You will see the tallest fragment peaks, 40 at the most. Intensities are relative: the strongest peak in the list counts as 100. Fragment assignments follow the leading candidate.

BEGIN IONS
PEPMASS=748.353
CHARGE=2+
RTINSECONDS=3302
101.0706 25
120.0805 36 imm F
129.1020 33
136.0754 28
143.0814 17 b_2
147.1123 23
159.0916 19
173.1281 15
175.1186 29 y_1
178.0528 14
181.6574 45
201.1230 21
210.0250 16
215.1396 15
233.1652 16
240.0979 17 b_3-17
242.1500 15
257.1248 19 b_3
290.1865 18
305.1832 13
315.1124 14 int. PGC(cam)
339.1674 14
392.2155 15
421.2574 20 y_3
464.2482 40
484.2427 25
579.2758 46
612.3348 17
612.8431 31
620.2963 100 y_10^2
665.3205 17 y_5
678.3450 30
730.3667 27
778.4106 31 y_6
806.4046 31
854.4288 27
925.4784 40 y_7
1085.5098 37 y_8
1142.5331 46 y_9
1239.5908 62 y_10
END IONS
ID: AANPGC(cam)FLEDFVR
Certainty: very high, 99%
Not ruled out: none found
Theoretical neutral mass: 1494.6925 Da
Bonds covered: 9 of 12
Organism: Mus musculus
Neutral mass: 1494.691 Da
Stretches of unproven order: E9-D10, F11-V12

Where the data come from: The biological material was derived from Mus musculus. Recorded for this sample: material: keratinocytes; genotype: Cre-inducible TurboID-MAP3K1 transgenic. The enzyme used for digestion was trypsin. The mass spectrometer used was Orbitrap Eclipse, with HCD as the fragmentation method.